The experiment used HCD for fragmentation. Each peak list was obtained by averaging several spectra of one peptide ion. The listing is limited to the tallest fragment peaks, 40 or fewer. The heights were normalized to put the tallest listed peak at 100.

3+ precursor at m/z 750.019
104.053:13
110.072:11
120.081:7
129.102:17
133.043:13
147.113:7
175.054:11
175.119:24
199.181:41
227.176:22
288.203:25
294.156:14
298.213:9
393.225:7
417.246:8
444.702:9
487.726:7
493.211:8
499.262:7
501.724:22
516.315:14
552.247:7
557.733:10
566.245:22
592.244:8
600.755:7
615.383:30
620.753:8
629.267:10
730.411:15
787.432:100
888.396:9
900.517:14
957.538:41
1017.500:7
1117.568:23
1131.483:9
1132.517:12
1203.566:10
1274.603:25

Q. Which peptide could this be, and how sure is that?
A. [+43.0058]-LHVHDENNEC[+57.0215]GIGDVVEIR (confidence 99%)

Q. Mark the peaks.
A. 787.432 (y7), 957.538 (y9), 615.383 (y5), 288.203 (y2), 175.119 (y1), 1117.568 (y10), 566.245 (b9²⁺), 501.724 (b8²⁺), 129.102 (a1), 730.411 (y6), 516.315 (y4), 294.156 (b2), 900.517 (y8), 133.043 (Imm-C(cam)), 110.072 (Imm-H), 557.733 (b9-NH3²⁺), 444.702 (b7²⁺), 1131.483 (b9), 888.396 (b7), 493.211 (b8-NH3²⁺), 417.246 (y3), 393.225 (b3)

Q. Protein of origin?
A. Small ribosomal subunit protein uS17 (rpsQ, P0AG63), residues 44 to 62.

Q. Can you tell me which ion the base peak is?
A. m/z 787.432 is due to y7, that is, the last 7 residues (GDVVEIR), charge 1+.